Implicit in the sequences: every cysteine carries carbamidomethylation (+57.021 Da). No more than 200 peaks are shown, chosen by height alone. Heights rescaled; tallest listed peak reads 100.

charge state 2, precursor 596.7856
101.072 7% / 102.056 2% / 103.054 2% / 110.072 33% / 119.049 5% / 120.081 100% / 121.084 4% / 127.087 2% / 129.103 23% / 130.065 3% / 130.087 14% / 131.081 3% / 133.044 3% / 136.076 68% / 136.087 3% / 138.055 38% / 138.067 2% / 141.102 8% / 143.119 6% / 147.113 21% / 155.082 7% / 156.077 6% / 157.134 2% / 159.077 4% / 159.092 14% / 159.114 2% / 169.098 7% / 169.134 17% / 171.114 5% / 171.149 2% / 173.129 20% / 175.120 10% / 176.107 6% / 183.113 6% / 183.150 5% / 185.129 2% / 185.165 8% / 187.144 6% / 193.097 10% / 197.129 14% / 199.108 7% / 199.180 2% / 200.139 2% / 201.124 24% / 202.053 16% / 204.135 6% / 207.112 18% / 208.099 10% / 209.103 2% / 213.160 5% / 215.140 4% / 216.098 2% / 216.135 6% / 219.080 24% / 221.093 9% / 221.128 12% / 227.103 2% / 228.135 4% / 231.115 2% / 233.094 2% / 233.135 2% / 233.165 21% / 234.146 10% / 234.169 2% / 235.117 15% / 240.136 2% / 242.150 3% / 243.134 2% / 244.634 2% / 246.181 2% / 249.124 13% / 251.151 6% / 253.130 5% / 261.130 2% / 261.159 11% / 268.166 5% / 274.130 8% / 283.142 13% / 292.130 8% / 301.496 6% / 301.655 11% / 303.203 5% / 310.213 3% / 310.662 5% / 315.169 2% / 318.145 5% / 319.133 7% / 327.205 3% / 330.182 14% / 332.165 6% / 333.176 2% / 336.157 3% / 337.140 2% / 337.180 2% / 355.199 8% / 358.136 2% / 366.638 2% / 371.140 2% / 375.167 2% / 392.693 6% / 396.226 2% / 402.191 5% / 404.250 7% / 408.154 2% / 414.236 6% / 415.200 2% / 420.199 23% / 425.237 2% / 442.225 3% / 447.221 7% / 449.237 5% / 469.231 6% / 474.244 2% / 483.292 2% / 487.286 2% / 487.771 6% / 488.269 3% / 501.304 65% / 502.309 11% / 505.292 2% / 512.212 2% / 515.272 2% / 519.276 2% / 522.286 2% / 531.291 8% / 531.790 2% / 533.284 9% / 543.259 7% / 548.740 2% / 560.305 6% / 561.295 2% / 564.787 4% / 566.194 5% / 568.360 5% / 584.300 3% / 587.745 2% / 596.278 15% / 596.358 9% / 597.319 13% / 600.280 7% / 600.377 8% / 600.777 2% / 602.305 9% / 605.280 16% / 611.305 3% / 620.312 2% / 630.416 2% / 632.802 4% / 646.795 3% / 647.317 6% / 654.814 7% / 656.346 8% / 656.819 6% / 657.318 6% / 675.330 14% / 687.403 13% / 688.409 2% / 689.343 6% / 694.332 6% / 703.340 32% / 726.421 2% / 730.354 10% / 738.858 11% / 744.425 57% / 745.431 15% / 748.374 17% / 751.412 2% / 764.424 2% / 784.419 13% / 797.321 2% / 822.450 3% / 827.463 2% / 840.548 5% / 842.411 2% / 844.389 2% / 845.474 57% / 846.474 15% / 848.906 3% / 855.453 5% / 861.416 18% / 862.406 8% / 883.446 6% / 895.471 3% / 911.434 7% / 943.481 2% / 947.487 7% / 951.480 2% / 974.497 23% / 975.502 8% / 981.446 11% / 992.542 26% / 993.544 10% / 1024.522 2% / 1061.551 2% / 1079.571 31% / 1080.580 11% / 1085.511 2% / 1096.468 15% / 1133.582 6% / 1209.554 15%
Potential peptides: {"AM[Oxidation]LWDLNEGK": "90%"}
PTMs: oxidation on M2; Intensity explained: 12%; Bonds covered: 8 of 9; Measured neutral mass: 1191.557 Da; Order not fixed by the main ion series: A1-M2
Fragment assignments: 102.056 [imm. E] | 129.103 [y1-18] | 130.087 [y1-17] | 147.113 [y1] | 155.082 [b2-64] | 159.092 [imm. W] | 204.135 [y2] | 219.080 [b2] | 268.166 [b3-64] | 315.169 [y3-18] | 332.165 [b3] | 333.176 [y3] | 447.221 [y4] | 560.305 [y5] | 564.787 [precursor-64^2] | 675.330 [y6] | 844.389 [y7-17] | 861.416 [y7] | 974.497 [y8] | 975.502 [y8 13C]

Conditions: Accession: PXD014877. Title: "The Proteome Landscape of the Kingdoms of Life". Conditions of this sample: organism: Gallus gallus; fraction: high-pH fraction 7. For digestion, trypsin was used. Spectra were recorded on Q Exactive using HCD fragmentation.